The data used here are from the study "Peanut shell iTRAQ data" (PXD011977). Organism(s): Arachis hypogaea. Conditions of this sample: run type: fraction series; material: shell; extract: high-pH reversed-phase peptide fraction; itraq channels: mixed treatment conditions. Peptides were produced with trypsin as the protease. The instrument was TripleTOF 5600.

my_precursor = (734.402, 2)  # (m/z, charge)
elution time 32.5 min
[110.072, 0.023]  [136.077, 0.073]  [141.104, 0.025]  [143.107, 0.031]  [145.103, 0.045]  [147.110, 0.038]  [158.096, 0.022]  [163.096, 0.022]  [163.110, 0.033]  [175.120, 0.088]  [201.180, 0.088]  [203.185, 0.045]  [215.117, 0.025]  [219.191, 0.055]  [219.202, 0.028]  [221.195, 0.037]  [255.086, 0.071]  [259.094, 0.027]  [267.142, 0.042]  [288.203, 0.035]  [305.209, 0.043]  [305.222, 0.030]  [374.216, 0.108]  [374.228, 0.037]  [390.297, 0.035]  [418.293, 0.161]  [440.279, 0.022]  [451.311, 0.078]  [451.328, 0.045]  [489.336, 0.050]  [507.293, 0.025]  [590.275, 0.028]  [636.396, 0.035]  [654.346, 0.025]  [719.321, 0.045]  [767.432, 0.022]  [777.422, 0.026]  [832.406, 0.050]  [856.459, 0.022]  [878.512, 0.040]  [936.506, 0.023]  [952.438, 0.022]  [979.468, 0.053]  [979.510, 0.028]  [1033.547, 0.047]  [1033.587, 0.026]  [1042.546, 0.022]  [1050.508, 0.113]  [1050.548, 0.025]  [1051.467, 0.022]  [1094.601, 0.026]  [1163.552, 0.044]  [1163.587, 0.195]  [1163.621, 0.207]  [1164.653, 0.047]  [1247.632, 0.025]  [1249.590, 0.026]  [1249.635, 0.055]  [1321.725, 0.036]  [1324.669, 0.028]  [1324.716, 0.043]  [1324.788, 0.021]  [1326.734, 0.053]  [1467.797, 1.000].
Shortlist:
  (itraq8)-LAFLETDAAGR (prob. 99%)
PTMs: an iTRAQ 8-plex tag on the N-terminus | Monoisotopic mass: 1466.8036 Da | Intensity explained: 48% | Backbone bonds with an ion: 7 of 10 | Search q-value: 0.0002
Identified fragments: 175.120: y1; 215.117: y2-NH3; 305.209: intact tag; 374.216: y4; 390.297: a1; 418.293: b1; 489.336: b2; 590.275: y6; 636.396: b3; 719.321: y7; 832.406: y8; 878.512: b5; 979.468: y9; 1050.508: y10; 1094.601: b7; 1467.797: parent